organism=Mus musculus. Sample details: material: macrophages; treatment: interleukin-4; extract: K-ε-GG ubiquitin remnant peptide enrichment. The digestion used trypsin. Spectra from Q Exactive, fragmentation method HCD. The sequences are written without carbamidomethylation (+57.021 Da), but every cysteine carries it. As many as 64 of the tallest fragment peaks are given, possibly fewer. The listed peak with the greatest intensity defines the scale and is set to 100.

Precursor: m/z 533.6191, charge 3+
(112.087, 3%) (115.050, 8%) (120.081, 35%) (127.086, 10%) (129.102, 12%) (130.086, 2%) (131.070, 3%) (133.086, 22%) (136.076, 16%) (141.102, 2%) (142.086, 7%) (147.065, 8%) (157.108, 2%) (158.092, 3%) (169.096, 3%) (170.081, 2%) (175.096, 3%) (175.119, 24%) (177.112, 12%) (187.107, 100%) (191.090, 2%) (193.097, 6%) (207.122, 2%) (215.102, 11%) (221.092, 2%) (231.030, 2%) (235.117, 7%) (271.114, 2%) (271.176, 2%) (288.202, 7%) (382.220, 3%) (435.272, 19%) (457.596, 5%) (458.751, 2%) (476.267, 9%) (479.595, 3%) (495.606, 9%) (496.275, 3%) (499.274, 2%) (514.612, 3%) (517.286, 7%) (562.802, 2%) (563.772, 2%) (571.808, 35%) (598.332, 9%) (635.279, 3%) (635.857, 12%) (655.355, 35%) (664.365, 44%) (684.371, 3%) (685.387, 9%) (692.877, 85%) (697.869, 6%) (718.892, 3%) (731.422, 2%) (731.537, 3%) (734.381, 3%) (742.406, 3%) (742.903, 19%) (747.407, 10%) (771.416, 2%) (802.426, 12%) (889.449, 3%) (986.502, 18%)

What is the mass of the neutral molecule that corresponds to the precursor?
Subtract 1.00728 from the m/z and multiply the result by 3: 1597.835 Da.

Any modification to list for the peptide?
Yes. Modification list: a diglycine remnant of ubiquitin on K3.

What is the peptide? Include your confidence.
DVK(+114.04)RPSFGYFIR 0.99

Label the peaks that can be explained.
112.087  immonium R-NH3
120.081  immonium F
136.076  immonium Y
157.108  y1-H2O
158.092  y1-NH3
175.119  y1
187.107  a2
193.097  int GY-CO
215.102  b2
221.092  int GY
271.176  y2-NH3
288.202  y2
435.272  y3
562.802  y9-H2O²⁺
571.808  y9²⁺
598.332  y4
655.355  y5
684.371  y10-NH3²⁺
692.877  y10²⁺
742.406  y11²⁺
802.426  y6
889.449  y7
986.502  y8

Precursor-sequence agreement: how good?
Error in ppm: -0.6 (calculated m/z 533.6194).

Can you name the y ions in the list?
y1, y2, y3, y4, y5, y6, y7, y8, y9, y10 and y11.

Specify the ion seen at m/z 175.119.
m/z 175.119 = y1; the last residue (R), charge 1+.